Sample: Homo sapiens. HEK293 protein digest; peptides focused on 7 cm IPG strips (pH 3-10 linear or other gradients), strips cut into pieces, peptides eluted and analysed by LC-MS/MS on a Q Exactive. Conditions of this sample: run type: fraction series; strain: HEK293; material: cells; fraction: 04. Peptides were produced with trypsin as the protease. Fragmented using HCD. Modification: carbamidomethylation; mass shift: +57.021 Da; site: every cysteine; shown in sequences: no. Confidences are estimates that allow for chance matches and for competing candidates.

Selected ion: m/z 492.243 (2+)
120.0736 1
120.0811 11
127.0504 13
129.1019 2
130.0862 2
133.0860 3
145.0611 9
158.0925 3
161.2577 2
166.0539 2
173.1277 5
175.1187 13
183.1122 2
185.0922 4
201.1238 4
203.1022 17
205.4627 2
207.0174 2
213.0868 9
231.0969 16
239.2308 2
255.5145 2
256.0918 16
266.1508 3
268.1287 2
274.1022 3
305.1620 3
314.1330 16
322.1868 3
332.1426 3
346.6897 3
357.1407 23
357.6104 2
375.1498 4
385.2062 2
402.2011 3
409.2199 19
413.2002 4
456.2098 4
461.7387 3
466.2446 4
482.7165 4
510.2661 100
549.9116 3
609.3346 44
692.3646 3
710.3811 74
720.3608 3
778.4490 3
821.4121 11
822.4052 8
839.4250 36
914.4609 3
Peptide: [+43.0058]-TETVTSFR
Conf.: near certain
Alternatives: none close
Formula: C41H66N12O16 | Share of listed intensity explained: 82% | Protein match: DNA-dependent protein kinase catalytic subunit (PRKDC, P78527) | Location: 3865-3872 | Precursor neutral mass: 982.471 Da
Fragment assignments: y1 (175.1187), y2 (322.1868), y3 (409.2199), y4 (510.2661), y5 (609.3346), y6 (710.3811), y7 (839.4250), b1 (145.0611), b2 (274.1022), b3 (375.1498), y1-NH3 (158.0925), y2-NH3 (305.1620), y6-H2O (692.3646), y6-H2O^2+ (346.6897), y7-H2O (821.4121), y7-NH3 (822.4052), b2-H2O (256.0918), b3-H2O (357.1407), b4-H2O (456.2098), internal TV-CO (173.1277), internal TV-H2O (183.1122), internal TV (201.1238), internal ET-CO (203.1022), internal ET-H2O (213.0868), internal ET (231.0969), imm. F (120.0811)